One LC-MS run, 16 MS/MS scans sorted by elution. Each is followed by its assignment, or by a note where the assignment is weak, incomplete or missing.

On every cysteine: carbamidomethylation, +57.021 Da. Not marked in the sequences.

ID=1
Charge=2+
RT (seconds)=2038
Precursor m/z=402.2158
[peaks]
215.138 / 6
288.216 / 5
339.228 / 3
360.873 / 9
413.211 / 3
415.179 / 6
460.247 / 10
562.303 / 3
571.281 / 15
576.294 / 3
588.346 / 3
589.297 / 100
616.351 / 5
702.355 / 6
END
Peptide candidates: {"TLYPNPV": 0.40}
Precursor neutral mass: 802.417 Da
Fragment assignments: 215.138 [b2+] | 571.281 [b5-H2O+] | 589.297 [b5+]

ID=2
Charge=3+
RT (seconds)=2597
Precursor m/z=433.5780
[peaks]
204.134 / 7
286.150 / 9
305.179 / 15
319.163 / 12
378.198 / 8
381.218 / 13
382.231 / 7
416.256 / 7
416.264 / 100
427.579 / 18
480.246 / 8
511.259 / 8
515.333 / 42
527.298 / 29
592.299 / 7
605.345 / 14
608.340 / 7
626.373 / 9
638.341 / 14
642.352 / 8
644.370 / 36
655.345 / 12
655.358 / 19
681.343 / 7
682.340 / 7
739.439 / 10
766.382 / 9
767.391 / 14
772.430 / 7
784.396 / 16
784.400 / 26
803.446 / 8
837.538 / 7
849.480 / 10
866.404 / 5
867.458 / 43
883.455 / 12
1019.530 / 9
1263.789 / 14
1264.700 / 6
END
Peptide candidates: {"QRLEQEVLQR": 0.90}
Bond coverage: 4 of 9
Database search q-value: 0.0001
Precursor neutral mass: 1297.712 Da
Fragment assignments: 286.150 [y2-NH3+] | 381.218 [b3-NH3+] | 416.264 [y3+] | 427.579 [parent-H2O+++] | 515.333 [y4+] | 527.298 [b4+] | 626.373 [y5-H2O+] | 644.370 [y5+] | 655.358 [b5+] | 766.382 [b6-H2O+] | 772.430 [y6+] | 784.396 [b6+] | 883.455 [b7+]

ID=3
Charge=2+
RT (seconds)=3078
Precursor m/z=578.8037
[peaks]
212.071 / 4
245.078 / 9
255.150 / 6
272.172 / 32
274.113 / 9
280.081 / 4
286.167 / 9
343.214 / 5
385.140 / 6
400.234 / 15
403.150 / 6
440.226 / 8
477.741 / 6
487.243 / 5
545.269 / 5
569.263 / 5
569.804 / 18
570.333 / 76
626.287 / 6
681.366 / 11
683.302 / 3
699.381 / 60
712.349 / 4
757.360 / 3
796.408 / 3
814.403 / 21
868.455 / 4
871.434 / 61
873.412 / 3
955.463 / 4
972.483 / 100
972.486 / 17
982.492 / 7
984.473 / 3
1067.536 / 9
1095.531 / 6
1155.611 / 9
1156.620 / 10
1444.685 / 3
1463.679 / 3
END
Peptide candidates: {"ALTGDEGLQPR": 0.99}
Bond coverage: 8 of 10
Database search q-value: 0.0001
Precursor neutral mass: 1155.593 Da
Fragment assignments: 245.078 [internal DE] | 255.150 [y2-NH3+] | 272.172 [y2+] | 400.234 [y3+] | 403.150 [internal TGDE] | 477.741 [y9-H2O++] | 569.263 [b6-H2O+] | 569.804 [parent-H2O++] | 570.333 [y5+] | 626.287 [b7-H2O+] | 681.366 [y6-H2O+] | 699.381 [y6+] | 757.360 [b8+] | 796.408 [y7-H2O+] | 814.403 [y7+] | 871.434 [y8+] | 955.463 [y9-NH3+] | 972.483 [y9+] | 982.492 [b10+] | 1067.536 [y10-H2O+]

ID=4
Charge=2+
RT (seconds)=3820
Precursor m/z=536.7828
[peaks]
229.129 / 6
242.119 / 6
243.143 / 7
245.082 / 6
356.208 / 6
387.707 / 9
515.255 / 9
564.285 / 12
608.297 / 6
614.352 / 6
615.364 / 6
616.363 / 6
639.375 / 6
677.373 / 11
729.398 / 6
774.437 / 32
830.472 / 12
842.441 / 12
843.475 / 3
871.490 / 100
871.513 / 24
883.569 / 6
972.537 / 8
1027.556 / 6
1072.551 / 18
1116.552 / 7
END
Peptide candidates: {"SNPPLGAFNR": 0.90}
Bond coverage: 4 of 9
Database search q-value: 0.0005
Precursor neutral mass: 1071.551 Da
Fragment assignments: 564.285 [y5+] | 677.373 [y6+] | 774.437 [y7+] | 871.490 [y8+] | 1072.551 [parent+]

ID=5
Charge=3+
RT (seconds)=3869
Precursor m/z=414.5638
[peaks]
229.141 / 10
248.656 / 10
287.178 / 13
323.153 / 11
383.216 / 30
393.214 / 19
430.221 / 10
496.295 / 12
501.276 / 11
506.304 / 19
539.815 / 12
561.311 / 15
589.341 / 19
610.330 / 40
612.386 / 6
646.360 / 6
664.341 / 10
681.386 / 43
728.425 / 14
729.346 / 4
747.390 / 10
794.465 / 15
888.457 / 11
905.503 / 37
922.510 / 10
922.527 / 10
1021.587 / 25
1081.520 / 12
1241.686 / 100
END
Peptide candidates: {"YGVQLANIAHR": 0.99}
Bond coverage: 8 of 10
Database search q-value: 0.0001
Precursor neutral mass: 1240.670 Da
Fragment assignments: 248.656 [y4++] | 383.216 [y3+] | 496.295 [y4+] | 539.815 [y10++] | 561.311 [b5+] | 610.330 [y5+] | 664.341 [y6-NH3+] | 681.386 [y6+] | 729.346 [b7-NH3+] | 794.465 [y7+] | 905.503 [y8-NH3+] | 922.527 [y8+] | 1021.587 [y9+] | 1241.686 [parent+]

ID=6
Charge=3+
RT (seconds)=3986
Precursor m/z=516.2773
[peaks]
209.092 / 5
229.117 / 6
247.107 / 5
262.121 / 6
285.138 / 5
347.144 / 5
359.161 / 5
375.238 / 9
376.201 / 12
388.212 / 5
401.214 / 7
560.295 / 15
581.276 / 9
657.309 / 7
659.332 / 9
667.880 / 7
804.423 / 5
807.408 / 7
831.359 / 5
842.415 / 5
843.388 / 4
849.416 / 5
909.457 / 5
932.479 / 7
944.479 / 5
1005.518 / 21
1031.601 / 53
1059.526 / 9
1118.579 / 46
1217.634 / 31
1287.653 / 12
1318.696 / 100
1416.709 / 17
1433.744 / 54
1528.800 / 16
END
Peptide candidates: {"LDTVITEREDSLR": 0.95}
Bond coverage: 6 of 12
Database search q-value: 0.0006
Precursor neutral mass: 1545.810 Da
Fragment assignments: 229.117 [b2+] | 375.238 [y3+] | 388.212 [y6++] | 1118.579 [y9+] | 1217.634 [y10+] | 1318.696 [y11+] | 1416.709 [y12-NH3+] | 1433.744 [y12+]

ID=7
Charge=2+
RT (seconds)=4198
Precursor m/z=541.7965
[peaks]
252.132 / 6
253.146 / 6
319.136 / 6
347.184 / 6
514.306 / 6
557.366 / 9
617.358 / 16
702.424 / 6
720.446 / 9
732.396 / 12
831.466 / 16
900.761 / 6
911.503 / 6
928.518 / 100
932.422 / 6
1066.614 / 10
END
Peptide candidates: {"GPPVDSELIR": 0.90}
Bond coverage: 4 of 9
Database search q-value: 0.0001
Precursor neutral mass: 1081.578 Da
Fragment assignments: 252.132 [b3+] | 617.358 [y5+] | 732.396 [y6+] | 831.466 [y7+] | 911.503 [y8-NH3+] | 928.518 [y8+]

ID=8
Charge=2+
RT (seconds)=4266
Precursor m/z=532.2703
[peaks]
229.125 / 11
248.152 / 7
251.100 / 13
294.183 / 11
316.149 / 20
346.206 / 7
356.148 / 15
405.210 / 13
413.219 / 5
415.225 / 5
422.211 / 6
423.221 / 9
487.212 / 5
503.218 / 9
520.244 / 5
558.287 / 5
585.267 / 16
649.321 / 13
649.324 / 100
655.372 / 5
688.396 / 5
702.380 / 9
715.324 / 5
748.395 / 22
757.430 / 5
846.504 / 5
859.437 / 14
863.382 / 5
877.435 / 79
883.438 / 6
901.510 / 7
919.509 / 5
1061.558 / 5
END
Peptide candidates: {"SVEVPEEFK": 0.99}
Bond coverage: 5 of 8
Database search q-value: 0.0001
Precursor neutral mass: 1062.526 Da
Fragment assignments: 294.183 [y2+] | 316.149 [b3+] | 356.148 [internal PEE] | 405.210 [y3-H2O+] | 415.225 [b4+] | 423.221 [y3+] | 503.218 [internal PEEF] | 649.321 [y5+] | 748.395 [y6+] | 859.437 [y7-H2O+] | 877.435 [y7+]

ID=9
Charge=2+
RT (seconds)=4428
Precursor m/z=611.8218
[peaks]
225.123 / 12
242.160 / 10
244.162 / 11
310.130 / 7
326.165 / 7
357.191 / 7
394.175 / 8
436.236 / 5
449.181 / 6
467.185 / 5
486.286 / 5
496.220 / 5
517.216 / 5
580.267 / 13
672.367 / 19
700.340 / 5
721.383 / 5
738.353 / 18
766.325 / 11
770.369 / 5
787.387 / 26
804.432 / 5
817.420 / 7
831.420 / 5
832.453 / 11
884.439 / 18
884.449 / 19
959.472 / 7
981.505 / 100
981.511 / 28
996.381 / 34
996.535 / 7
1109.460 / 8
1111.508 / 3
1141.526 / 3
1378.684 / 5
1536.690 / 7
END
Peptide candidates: {"LQPPDADELPK": 0.99}
Bond coverage: 6 of 10
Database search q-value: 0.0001
Precursor neutral mass: 1221.629 Da
Fragment assignments: 225.123 [b2-NH3+] | 244.162 [y2+] | 486.286 [y4+] | 672.367 [y6+] | 770.369 [y7-NH3+] | 787.387 [y7+] | 884.439 [y8+] | 981.505 [y9+]

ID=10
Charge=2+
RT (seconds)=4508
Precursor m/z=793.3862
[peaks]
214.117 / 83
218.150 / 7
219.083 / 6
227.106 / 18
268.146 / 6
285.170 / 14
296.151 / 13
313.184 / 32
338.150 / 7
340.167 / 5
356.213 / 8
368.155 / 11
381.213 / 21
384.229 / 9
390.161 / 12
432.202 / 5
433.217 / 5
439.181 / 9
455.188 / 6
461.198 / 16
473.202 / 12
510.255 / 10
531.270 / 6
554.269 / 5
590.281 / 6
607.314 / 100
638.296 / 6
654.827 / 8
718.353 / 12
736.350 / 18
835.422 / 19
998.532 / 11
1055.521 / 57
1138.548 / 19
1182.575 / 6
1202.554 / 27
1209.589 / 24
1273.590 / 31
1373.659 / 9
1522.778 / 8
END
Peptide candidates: {"VNVAM(+15.99)GYVEPEYAK": 0.99}
Bond coverage: 10 of 13
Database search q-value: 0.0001
Precursor neutral mass: 1584.758 Da
Fragment assignments: 214.117 [b2+] | 218.150 [y2+] | 219.083 [internal AM(+15.99)] | 313.184 [b3+] | 381.213 [y3+] | 384.229 [b4+] | 510.255 [y4+] | 531.270 [b5+] | 590.281 [y5-NH3+] | 607.314 [y5+] | 718.353 [y6-H2O+] | 736.350 [y6+] | 835.422 [y7+] | 1055.521 [y9+] | 1138.548 [y10-CH4SO+] | 1202.554 [y10+] | 1209.589 [y11-CH4SO+] | 1273.590 [y11+]

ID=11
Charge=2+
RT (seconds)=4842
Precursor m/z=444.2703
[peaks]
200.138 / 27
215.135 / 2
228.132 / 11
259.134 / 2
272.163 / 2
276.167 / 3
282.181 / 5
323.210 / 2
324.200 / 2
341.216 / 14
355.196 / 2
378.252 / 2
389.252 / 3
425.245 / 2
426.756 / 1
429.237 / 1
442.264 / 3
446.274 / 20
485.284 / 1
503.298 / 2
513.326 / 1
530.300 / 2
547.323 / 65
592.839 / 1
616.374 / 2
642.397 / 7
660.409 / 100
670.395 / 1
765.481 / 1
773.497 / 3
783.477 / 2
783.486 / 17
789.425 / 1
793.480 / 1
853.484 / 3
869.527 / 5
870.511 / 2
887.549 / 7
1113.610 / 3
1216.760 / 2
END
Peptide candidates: {"NLLTGLTR": 0.99}
Bond coverage: 6 of 7
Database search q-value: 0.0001
Precursor neutral mass: 886.526 Da
Fragment assignments: 200.138 [a2+] | 228.132 [b2+] | 272.163 [internal LTG] | 276.167 [y2+] | 323.210 [b3-H2O+] | 341.216 [b3+] | 389.252 [y3+] | 425.245 [b4-NH3+] | 442.264 [b4+] | 446.274 [y4+] | 530.300 [y5-NH3+] | 547.323 [y5+] | 642.397 [y6-H2O+] | 660.409 [y6+] | 773.497 [y7+]

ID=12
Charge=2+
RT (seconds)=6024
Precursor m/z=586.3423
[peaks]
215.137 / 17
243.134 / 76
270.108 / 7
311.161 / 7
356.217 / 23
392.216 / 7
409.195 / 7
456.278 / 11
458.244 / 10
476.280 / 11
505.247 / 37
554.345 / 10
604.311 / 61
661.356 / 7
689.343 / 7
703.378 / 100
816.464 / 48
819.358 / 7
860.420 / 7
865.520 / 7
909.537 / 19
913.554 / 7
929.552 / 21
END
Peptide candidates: {"IEILVVGTGDR": 0.90}
Bond coverage: 5 of 10
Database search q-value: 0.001
Precursor neutral mass: 1170.670 Da
Fragment assignments: 215.137 [a2+] | 243.134 [b2+] | 356.217 [b3+] | 456.278 [y9-H2O++] | 505.247 [y5+] | 604.311 [y6+] | 703.378 [y7+] | 816.464 [y8+] | 929.552 [y9+]

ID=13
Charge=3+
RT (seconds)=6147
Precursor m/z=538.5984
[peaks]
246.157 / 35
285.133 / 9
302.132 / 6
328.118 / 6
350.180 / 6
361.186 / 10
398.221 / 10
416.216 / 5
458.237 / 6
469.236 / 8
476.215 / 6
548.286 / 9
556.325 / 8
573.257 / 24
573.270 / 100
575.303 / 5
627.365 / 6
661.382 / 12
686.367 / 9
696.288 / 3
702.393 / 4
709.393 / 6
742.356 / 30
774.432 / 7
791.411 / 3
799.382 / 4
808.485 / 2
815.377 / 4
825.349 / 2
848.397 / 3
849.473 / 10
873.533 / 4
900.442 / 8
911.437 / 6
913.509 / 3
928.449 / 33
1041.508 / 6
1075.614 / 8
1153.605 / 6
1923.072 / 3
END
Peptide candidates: {"FHLASADWIPDDAR": 0.99}
Bond coverage: 9 of 13
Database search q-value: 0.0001
Precursor neutral mass: 1612.773 Da
Fragment assignments: 246.157 [y2+] | 285.133 [b2+] | 328.118 [internal PDD] | 361.186 [y3+] | 398.221 [b3+] | 476.215 [y4+] | 573.257 [y5+] | 573.270 [y10++] | 742.356 [b7+] | 900.442 [a8+] | 928.449 [b8+] | 1041.508 [b9+]

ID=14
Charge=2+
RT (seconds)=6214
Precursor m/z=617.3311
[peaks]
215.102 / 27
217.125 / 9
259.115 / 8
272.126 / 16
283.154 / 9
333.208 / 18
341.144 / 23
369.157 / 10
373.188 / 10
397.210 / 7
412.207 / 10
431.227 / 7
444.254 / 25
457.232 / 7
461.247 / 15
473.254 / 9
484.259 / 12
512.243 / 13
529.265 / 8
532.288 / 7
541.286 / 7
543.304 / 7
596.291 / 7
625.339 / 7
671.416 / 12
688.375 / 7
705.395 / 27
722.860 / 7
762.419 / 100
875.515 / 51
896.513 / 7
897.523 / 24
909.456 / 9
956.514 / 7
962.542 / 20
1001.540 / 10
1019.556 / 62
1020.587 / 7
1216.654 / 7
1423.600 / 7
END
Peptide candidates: {"DVGSLGPFQVSK": 0.99}
Bond coverage: 5 of 11
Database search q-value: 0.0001
Precursor neutral mass: 1232.648 Da
Fragment assignments: 215.102 [b2+] | 272.126 [b3+] | 341.144 [b4-H2O+] | 373.188 [internal PFQ] | 444.254 [y4-NH3+] | 473.254 [y9-NH3++] | 529.265 [b6+] | 688.375 [y6-NH3+] | 705.395 [y6+] | 762.419 [y7+] | 875.515 [y8+] | 962.542 [y9+] | 1001.540 [y10-H2O+] | 1019.556 [y10+]

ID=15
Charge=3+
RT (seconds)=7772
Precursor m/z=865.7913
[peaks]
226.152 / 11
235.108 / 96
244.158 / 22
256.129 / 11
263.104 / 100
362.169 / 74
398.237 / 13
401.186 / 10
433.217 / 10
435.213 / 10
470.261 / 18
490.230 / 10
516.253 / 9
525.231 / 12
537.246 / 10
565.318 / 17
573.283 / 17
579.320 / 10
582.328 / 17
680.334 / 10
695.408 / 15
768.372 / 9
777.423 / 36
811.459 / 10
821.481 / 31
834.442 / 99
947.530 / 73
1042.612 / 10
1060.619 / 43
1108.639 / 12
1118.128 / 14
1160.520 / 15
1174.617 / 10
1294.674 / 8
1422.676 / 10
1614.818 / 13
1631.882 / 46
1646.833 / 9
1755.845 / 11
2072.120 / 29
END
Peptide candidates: {"DFVYVSQDPKDQLLLGPTYATPK": 0.90}
Bond coverage: 10 of 22
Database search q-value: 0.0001
Precursor neutral mass: 2594.352 Da
Fragment assignments: 235.108 [a2+] | 263.104 [b2+] | 362.169 [b3+] | 398.237 [y4-H2O+] | 525.231 [b4+] | 579.320 [y5+] | 582.328 [internal PKDQL] | 768.372 [b13++] | 777.423 [y7+] | 821.481 [y15++] | 834.442 [y8+] | 947.530 [y9+] | 1042.612 [y10-H2O+] | 1060.619 [y10+] | 1422.676 [b12+]

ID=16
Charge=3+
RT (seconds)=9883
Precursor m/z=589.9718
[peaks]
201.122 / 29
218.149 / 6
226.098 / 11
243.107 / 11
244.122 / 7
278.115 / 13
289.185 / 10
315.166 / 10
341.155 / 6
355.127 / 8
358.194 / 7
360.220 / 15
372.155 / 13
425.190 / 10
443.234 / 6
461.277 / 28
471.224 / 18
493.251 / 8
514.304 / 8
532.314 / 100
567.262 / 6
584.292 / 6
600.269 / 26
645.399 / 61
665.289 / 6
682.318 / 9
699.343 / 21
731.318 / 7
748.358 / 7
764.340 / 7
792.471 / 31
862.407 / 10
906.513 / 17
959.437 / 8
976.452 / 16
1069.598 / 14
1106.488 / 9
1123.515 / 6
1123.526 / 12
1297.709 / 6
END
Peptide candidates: {"DINQEVYNFLATAAAK": 0.99}
Bond coverage: 10 of 15
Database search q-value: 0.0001
Precursor neutral mass: 1766.894 Da
Fragment assignments: 201.122 [a2+] | 218.149 [y2+] | 278.115 [internal YN] | 289.185 [y3+] | 315.166 [a3+] | 372.155 [internal NQE] | 461.277 [y5+] | 471.224 [b4+] | 514.304 [y6-H2O+] | 532.314 [y6+] | 584.292 [parent-NH3+++] | 600.269 [b5+] | 645.399 [y7+] | 682.318 [b6-NH3+] | 699.343 [b6+] | 792.471 [y8+] | 862.407 [b7+] | 906.513 [y9+] | 976.452 [b8+] | 1106.488 [b9-NH3+] | 1123.515 [b9+] | 1297.709 [y12+]

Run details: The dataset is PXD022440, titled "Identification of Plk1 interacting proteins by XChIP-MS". Species: Xenopus laevis. The study asks which chromatin-bound and nuclear proteins interact with Polo-like kinase 1 during unperturbed DNA replication in Xenopus egg extracts. Sperm nuclei replicated in extract for 15 or 60 minutes were cross-linked, their chromatin was sheared, and it was immunoprecipitated with anti-Plk1 or pre-immune control serum before shotgun proteomics. Sample details: material: chromatin immunoprecipitate from sperm nuclei replicated in egg extract; extract: formaldehyde cross-linked chromatin immunoprecipitation, in-gel tryptic digest. Digestion was done with trypsin. Instrument of acquisition: TripleTOF 4600.